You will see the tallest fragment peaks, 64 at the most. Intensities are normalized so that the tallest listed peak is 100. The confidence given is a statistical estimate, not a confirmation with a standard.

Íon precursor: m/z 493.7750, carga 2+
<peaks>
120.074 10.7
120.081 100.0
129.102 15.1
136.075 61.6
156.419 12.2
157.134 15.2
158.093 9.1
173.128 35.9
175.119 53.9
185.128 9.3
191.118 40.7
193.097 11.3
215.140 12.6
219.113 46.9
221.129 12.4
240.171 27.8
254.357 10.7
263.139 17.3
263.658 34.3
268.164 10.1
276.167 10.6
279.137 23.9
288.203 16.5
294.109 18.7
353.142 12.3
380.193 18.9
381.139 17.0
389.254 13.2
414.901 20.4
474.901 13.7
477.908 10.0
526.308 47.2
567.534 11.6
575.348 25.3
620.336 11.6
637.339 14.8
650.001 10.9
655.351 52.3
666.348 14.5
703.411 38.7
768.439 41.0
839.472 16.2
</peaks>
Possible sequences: {"FAIEHITR": "99%"}
Modifications: none
Intensity explained: 53%
Backbone bonds with an ion: 7 of 7
Protein match: Dynein axonemal heavy chain 7 (PTSG_07966, F2UGU8)
Location: 2441-2448
Observed mass: 985.535 Da
Order not fixed by the main ion series: none
Fragment ions: imm F = 120.081, internal-AI-CO = 157.134, y1-NH3 = 158.093, y1 = 175.119, internal-AI = 185.128, a2 = 191.118, internal-IT = 215.140, b2 = 219.113, y4(2+) = 263.658, y2 = 276.167, internal-IEH = 380.193, y3 = 389.254, y4 = 526.308, y5-H2O = 637.339, y5 = 655.351, y6 = 768.439, y7 = 839.472

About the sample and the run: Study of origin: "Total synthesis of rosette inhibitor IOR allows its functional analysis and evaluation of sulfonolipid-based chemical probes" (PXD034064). The enzyme used for digestion was trypsin.